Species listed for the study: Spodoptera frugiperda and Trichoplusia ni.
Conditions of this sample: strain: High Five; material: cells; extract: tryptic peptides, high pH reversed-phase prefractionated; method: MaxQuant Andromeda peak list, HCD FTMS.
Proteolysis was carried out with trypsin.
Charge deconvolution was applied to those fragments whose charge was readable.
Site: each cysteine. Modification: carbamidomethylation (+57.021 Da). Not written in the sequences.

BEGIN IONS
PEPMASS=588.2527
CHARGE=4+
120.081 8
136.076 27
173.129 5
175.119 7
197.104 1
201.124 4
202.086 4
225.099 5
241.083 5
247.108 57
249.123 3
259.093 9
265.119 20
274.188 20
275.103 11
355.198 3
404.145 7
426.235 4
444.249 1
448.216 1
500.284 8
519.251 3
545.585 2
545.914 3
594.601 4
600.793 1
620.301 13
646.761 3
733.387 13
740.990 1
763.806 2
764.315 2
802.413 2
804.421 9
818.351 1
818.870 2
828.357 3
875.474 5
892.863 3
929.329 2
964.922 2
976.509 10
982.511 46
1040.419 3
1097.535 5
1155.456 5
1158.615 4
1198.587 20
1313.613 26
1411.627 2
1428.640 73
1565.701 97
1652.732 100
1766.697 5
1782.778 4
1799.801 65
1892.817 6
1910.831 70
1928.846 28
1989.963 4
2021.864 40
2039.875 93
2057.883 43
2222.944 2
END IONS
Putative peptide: EYEEFSHDDTDYYRPEVR
Confidence in the match: almost certain
Other possibilities: none found
Mods: none
Formula: C103H140N26O38
Calculated mass: 2348.9822 Da
Precursor error: -0.2 ppm
Share of listed intensity explained: 77%
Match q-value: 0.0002
From protein: Zinc phosphodiesterase ELAC protein 2 (LOC113492130, A0A7E5VAF5)
Location: 221-238
Species: Trichoplusia ni
Marked peaks:
m/z 175.12: y1+
m/z 274.19: y2+
m/z 500.28: y4+
m/z 982.51: y7+
m/z 1097.54: y8+
m/z 1198.59: y9+
m/z 1313.61: y10+
m/z 1428.64: y11+
m/z 1565.70: y12+
m/z 1652.73: y13+
m/z 1799.80: y14+
m/z 1928.85: y15+
m/z 964.92: y15++
m/z 2057.88: y16+
m/z 740.99: y17+++
m/z 818.35: y13-NH3++
m/z 1782.78: y14-NH3+
m/z 1910.83: y15-H2O+
m/z 2039.88: y16-H2O+
m/z 275.10: b2-H2O+
m/z 404.15: b3-H2O+
m/z 265.12: a2+
m/z 197.10: internal SH-CO
m/z 225.10: internal SH
m/z 241.08: internal EE-H2O
m/z 259.09: internal EE
m/z 120.08: F immonium
m/z 136.08: Y immonium